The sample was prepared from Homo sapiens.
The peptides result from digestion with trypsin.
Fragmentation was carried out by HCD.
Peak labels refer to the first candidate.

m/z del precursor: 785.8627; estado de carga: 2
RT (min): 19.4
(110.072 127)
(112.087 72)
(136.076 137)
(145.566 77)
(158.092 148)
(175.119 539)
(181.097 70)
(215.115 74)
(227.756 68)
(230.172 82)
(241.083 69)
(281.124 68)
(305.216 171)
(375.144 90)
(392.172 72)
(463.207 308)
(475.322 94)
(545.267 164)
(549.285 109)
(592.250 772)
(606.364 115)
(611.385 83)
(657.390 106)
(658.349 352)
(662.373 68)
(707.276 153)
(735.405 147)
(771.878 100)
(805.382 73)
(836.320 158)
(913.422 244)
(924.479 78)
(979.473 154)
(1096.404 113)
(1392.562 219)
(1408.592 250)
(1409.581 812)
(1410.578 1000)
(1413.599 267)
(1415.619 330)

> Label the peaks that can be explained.
175.12 y1 +R, 392.17 y3 +C[+57.0215]G, 463.21 y4 +A, 592.25 y5 +E, 707.28 y6 +D, 836.32 y7 +E, 1096.40 y9 +ME, 475.32 b2 +[+304.2071]-GI, 606.36 b3 +M, 735.41 b4 +E, 979.47 b6 +ED, 158.09 y1-17, 215.12 y2-17, 375.14 y3-17, 112.09 immonium R-17, 305.22 cleaved tag

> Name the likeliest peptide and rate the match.
[+304.2071]-GIMEEDEAC[+57.0215]GR
ID confidence: 0.99

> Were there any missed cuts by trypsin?
None.

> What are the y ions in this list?
y1, y3, y4, y5, y6, y7 and y9.